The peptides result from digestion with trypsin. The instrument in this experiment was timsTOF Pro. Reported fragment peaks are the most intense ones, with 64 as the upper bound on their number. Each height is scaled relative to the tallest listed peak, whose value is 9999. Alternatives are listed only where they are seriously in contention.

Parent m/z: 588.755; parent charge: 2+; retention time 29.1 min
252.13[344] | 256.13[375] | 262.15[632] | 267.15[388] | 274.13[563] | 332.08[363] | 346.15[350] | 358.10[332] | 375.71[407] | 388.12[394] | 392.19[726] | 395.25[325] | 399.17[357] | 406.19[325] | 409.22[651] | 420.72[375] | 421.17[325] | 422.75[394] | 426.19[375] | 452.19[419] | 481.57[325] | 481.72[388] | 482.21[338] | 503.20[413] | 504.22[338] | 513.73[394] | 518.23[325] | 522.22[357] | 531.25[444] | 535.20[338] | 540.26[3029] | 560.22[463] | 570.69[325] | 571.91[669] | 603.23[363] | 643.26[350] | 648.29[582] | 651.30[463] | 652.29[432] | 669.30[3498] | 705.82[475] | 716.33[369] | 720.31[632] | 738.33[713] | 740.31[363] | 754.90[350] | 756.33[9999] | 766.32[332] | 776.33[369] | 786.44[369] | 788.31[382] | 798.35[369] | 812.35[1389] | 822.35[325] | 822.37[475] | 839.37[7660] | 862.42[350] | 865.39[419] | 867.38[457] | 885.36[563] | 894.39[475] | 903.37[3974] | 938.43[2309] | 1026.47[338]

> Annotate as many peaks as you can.
ion	m/z
y6	756.33
y7-CH4SO	839.37
y7	903.37
y5	669.30
y4	540.26
y3-NH3	392.19
y6-H2O	738.33
y3	409.22
y2	262.15
y7-H2O	885.36
y5-H2O	651.30
y7^2	452.19
b3-H2O	256.13
b4	421.17

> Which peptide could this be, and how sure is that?
SSVM[Oxidation]SEMFSR
Confidence: 99%
Also possible: none in contention

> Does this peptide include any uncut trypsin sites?
No, none.

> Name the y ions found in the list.
y2, y3, y4, y5, y6 and y7.

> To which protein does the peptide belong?
Haptoglobin-like (LOC106598822, A0A1S3R0A6, Salmo salar), residues 305 to 314 (not unique: other genes encoding it, 4).

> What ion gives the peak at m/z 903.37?
That peak, m/z 903.37, is y7: the last 7 residues (MSEMFSR), charge 1+.